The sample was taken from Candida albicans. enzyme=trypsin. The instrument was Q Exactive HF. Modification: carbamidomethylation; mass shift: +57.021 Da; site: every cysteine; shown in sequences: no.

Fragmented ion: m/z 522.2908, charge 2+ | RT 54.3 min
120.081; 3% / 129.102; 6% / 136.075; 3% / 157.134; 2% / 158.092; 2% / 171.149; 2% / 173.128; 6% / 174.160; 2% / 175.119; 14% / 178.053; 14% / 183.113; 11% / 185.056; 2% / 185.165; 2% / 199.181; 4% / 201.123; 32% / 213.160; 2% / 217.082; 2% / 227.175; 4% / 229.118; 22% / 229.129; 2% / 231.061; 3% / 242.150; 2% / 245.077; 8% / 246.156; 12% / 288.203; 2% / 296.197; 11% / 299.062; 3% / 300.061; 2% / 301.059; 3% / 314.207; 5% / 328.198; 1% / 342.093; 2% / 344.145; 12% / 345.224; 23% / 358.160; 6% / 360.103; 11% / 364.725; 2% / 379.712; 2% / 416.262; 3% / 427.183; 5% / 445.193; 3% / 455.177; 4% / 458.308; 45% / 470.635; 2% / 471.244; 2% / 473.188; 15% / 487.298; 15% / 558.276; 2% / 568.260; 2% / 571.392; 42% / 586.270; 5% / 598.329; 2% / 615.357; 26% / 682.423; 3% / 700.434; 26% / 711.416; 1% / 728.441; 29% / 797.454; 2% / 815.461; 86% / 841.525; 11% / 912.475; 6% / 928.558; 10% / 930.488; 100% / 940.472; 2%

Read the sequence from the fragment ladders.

The 2+ precursor at m/z 522.2908 corresponds to a neutral mass of 1042.567 Da.

y series, C-terminal residue first, counted from water plus a proton (19.018):
y1 175.119: +156.101 = R
y2 246.156: +71.037 = A
y3 345.224: +99.068 = V
y4 458.308: +113.084 = L/I
y5 571.392: +113.084 = L/I
y6 700.434: +129.042 = E
y7 815.461: +115.027 = D
y8 930.488: +115.027 = D
MH+ minus the last y ion: 113.09 = L/I

b-ion series, N-terminus onward, starting at 1.007 (a proton):
b2 229.118: +228.111 = a gap, perhaps D + L/I, or E + V, or M + P
b3 344.145: +115.027 = D
b4 473.188: +129.043 = E
b5 586.270: +113.082 = L/I

The peptide assignment is IDDELLVAR, for which the calculated mass is 1042.566 Da. The masses do not tell L from I, so that choice is not read from the ladders.

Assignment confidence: 0.99
Peak labels:
158.092 y1-NH3
175.119 y1
185.165 internal-LV-CO
199.181 internal-LL-CO
201.123 a2
213.160 internal-LV
217.082 internal-DE-CO
227.175 internal-LL
229.118 b2
229.129 y2-NH3
231.061 internal-DD
245.077 internal-DE
246.156 y2
328.198 y3-NH3
342.093 internal-DDE-H2O
344.145 b3
345.224 y3
358.160 internal-DEL
360.103 internal-DDE
445.193 a4
455.177 b4-H2O
458.308 y4
471.244 internal-DELL
473.188 b4
558.276 a5
568.260 b5-H2O
571.392 y5
586.270 b5
682.423 y6-H2O
700.434 y6
797.454 y7-H2O
815.461 y7
912.475 y8-H2O
930.488 y8
Likely also present: LSILQAQLR [z=2] - y2 288.203, b3 314.207, y3 416.262, y4 487.298, y5 615.357, y6 728.441, y7 841.525, y8 928.558